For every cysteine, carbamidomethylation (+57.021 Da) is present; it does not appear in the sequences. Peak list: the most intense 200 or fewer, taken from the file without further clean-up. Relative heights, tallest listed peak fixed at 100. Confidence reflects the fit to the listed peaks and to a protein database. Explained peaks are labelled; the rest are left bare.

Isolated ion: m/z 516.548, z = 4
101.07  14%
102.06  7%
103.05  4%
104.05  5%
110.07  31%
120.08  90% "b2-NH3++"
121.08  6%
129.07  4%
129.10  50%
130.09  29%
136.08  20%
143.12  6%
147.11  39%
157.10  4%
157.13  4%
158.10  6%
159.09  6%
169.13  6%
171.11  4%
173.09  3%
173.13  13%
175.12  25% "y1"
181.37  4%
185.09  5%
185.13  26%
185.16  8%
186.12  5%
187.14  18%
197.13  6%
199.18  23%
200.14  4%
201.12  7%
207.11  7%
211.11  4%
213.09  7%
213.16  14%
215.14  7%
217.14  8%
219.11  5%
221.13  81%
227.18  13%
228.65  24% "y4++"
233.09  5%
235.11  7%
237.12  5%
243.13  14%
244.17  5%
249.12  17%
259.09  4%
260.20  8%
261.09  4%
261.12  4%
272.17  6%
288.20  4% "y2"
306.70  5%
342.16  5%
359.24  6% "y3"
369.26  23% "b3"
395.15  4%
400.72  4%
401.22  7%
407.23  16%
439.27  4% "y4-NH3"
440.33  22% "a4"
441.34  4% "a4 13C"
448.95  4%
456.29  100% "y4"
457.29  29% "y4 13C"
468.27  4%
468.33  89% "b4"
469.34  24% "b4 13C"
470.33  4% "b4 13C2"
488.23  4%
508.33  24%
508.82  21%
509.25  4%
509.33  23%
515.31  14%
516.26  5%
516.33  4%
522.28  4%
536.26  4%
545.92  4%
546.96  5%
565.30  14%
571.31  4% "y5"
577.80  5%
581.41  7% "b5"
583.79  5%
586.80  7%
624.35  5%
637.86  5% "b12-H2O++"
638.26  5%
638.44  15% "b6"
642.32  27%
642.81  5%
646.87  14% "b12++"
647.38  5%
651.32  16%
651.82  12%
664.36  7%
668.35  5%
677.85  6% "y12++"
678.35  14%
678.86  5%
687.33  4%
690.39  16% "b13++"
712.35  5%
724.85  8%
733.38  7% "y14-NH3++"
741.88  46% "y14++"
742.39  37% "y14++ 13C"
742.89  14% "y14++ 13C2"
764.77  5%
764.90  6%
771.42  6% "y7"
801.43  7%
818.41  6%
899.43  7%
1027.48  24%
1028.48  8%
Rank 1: RVLVIGATNRPDSLDPALR
Posterior probability: 0.99
Modifications: none | Molecular formula: C89H155N29O27 | Matched intensity: 39% | Protein: Nuclear valosin-containing protein-like (Nvl, Q9DBY8) | Protein positions: 402-420 | Precursor neutral mass: 2062.163 Da | Specificity: one end was not made by the enzyme | Residues the ladder does not order: R1-L3, T8-D12

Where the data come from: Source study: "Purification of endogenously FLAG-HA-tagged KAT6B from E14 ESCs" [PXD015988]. The biological material was derived from Mus musculus. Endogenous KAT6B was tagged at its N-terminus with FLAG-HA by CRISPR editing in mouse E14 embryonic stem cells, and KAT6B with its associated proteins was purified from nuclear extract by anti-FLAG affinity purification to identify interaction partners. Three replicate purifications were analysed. Proteins were cut into peptides with trypsin. Run on Orbitrap Fusion Lumos, fragmented with HCD.